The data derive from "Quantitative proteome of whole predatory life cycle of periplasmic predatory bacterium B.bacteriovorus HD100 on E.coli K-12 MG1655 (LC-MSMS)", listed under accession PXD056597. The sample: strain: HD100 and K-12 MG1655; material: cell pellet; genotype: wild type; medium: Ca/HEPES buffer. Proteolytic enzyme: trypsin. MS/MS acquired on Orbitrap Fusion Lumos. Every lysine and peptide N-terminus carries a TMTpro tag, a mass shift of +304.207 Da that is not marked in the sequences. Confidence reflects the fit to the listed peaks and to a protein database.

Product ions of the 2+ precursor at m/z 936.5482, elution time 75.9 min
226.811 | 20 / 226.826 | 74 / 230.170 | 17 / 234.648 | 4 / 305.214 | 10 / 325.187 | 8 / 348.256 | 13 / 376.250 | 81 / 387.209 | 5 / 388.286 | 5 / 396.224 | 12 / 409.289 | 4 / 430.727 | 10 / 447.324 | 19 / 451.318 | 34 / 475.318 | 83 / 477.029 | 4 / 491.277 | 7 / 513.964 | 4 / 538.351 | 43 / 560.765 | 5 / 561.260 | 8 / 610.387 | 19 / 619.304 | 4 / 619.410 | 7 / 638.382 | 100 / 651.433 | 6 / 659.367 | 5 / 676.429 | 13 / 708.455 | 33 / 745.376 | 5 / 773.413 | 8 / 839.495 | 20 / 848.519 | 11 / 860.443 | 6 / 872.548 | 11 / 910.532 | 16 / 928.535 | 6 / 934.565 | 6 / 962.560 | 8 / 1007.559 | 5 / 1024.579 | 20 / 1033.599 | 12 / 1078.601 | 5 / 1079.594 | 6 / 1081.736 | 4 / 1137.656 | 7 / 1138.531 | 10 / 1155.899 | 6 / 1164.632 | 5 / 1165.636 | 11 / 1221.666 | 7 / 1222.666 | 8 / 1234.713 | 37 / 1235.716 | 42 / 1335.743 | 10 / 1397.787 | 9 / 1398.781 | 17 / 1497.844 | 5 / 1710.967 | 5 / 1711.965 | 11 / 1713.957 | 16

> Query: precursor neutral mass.
1871.082 Da, the result of (m/z minus 1.00728) times 2.

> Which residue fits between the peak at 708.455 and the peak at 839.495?
The gap equals 131.040 and corresponds to methionine (M), which has a residue mass of 131.040.

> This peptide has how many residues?
12 residues long.

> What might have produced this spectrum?
AVYPINAMGISK
Certainty: almost certain

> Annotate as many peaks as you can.
cleaved tag = 305.21 | internal PIN = 325.19 | a1 = 348.26 | b1 = 376.25 | internal PINA = 396.22 | a2 = 447.32 | y1 = 451.32 | b2 = 475.32 | y2 = 538.35 | a3 = 610.39 | b3 = 638.38 | y3 = 651.43 | y4 = 708.46 | y5 = 839.50 | b5 = 848.52 | y6 = 910.53 | a6 = 934.57 | b6 = 962.56 | y7 = 1024.58 | b7 = 1033.60 | y8 = 1137.66 | b8 = 1164.63 | b9 = 1221.67 | b9+i = 1222.67 | y9 = 1234.71 | y9+i = 1235.72

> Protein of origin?
UDP-glucose 4-epimerase (capE, Q6MME2), residues 130 to 141.